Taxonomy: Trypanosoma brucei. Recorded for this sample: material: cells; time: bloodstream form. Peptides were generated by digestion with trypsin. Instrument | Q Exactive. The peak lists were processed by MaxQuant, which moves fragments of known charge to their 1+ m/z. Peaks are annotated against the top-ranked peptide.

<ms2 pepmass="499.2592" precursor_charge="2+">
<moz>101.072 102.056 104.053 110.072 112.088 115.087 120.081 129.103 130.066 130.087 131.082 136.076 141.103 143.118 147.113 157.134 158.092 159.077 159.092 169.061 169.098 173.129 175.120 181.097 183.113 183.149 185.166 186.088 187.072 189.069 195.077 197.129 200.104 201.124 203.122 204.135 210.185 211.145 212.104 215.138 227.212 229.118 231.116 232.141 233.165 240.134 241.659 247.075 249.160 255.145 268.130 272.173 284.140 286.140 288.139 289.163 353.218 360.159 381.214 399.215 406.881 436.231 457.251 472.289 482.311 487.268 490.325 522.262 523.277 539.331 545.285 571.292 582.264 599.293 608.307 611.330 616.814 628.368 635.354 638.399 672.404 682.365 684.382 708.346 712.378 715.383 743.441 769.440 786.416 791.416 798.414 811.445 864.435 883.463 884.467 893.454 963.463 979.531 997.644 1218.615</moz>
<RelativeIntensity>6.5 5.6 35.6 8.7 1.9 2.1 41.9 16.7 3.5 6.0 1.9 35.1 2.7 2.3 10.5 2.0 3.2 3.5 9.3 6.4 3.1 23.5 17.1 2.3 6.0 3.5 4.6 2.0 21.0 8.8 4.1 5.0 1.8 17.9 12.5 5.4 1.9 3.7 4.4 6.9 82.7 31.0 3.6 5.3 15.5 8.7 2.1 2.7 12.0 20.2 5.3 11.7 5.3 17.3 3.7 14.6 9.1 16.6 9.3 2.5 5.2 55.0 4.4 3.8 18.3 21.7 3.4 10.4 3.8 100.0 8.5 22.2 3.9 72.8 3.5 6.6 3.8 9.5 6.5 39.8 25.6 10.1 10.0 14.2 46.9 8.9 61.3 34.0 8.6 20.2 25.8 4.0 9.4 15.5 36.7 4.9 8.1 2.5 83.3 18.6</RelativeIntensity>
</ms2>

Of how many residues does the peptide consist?
9 residues in total.

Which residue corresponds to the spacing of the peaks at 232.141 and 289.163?
The gap comes to 57.022. The residue that fits is glycine (G), residue mass 57.021.

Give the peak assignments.
a1 (102.056), R-NH3 immonium (112.088), F immonium (120.081), Y immonium (136.076), y1-NH3 (158.092), a2 (159.077), b2-H2O (169.061), y1 (175.120), b2 (187.072), y2 (232.141), b3-H2O (268.130), b3 (286.140), y3 (289.163), b4-H2O (381.214), y4 (436.231), y5-NH3 (582.264), y5 (599.293), y6 (712.378), y7 (811.445)

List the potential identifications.
EGVLYFGGR
Probability: 0.99

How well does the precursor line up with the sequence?
Theory gives m/z 499.2587; the error is then +1.0 ppm.